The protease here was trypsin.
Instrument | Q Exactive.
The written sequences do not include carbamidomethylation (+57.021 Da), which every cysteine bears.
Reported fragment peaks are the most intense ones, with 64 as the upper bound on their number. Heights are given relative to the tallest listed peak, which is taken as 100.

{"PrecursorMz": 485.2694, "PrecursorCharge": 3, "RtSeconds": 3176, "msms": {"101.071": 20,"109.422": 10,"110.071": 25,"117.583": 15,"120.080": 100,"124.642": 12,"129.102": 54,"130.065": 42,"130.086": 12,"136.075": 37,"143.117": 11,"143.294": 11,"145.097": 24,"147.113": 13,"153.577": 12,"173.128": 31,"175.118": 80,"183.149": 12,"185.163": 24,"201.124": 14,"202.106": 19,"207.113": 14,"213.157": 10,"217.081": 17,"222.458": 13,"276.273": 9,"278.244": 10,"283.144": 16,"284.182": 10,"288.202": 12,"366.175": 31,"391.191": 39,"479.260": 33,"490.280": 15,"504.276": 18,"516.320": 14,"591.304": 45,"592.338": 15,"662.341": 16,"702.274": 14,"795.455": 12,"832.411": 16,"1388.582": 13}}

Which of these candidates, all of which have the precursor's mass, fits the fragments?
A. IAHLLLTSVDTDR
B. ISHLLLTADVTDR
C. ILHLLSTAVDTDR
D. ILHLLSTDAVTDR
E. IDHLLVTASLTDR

Option E.

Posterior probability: 0.99
Peak identities: 110.071 H immonium, 175.118 y1, 201.124 a2, 366.175 b3, 391.191 y3, 479.260 b4, 504.276 y4, 591.304 y5, 592.338 b5, 662.341 y6